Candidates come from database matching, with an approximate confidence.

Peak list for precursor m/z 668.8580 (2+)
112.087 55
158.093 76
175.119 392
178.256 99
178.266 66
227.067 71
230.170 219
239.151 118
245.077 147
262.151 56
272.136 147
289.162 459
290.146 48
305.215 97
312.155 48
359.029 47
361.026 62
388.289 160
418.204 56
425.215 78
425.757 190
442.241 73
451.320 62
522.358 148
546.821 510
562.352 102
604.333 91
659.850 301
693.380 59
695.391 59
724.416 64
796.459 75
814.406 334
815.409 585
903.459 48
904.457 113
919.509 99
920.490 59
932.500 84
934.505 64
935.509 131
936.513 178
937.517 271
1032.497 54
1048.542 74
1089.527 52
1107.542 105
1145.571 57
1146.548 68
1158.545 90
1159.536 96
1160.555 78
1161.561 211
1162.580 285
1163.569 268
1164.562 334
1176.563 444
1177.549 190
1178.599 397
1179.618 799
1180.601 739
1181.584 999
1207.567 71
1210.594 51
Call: EDIEK[+304.2071]ENR
Certainty: secure
Modified residues: a TMTpro tag on K5; Formula: C49[13C]7H94N14[15N]2O21; Bonds covered: 6 of 7; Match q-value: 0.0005; Measured neutral mass: 1335.701 Da; Residues the ladder does not order: I3-E4
Ions assigned: {"y1": 175.12, "y2": 289.16, "y3": 418.20, "y4++": 425.76, "y6++": 546.82, "y7++": 604.33, "b2": 245.08, "b5": 919.51, "b6": 1048.54, "y1-NH3": 158.09, "y2-NH3": 272.14, "b2-H2O": 227.07, "b7-NH3": 1145.57, "precursor-H2O++": 659.85, "imm. R-NH3": 112.09, "whole tag": 305.22}

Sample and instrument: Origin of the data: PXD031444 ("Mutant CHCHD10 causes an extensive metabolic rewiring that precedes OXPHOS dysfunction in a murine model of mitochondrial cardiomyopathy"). The material is from Mus musculus. Recorded for this sample: material: heart. Cleavage enzyme: trypsin. Recorded with HCD fragmentation (instrument: Orbitrap Fusion Lumos).